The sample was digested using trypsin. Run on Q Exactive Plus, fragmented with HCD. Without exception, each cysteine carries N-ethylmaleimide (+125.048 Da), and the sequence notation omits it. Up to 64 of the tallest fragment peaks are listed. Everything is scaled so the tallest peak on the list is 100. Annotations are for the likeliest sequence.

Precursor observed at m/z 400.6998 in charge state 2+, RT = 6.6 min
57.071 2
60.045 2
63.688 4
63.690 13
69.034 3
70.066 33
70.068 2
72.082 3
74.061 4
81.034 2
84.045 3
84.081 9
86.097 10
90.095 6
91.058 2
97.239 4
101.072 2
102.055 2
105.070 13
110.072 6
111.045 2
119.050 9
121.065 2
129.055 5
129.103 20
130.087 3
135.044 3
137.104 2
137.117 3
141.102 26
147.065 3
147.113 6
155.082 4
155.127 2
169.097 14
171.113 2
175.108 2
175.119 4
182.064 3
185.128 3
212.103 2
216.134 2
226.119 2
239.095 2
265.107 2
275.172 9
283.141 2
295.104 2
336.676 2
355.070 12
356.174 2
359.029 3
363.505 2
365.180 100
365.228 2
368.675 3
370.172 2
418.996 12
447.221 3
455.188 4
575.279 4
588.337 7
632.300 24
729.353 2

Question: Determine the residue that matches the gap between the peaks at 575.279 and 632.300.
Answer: Peak-to-peak difference 57.021; matches glycine (G), residue mass 57.021.

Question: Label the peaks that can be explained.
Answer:
y1	147.11
y3	275.17
y5	447.22
y7	575.28
y8	632.30
y9	729.35
y9^2	365.18
b2	169.10
b3	226.12
b4	283.14
y1-18	129.10
y1-17	130.09
y9-18^2	356.17
a2	141.10
internal PG	155.08
internal PGG	212.10
internal PGGAGD	455.19
imm(P)	70.07
imm(K-17)	84.08

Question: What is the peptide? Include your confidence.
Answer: APGGAGDGAK
Chance of being right: 99%

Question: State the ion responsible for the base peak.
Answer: The peak at m/z 365.180 is assigned to y9^2, which represents the last 9 residues (PGGAGDGAK), charge 2+.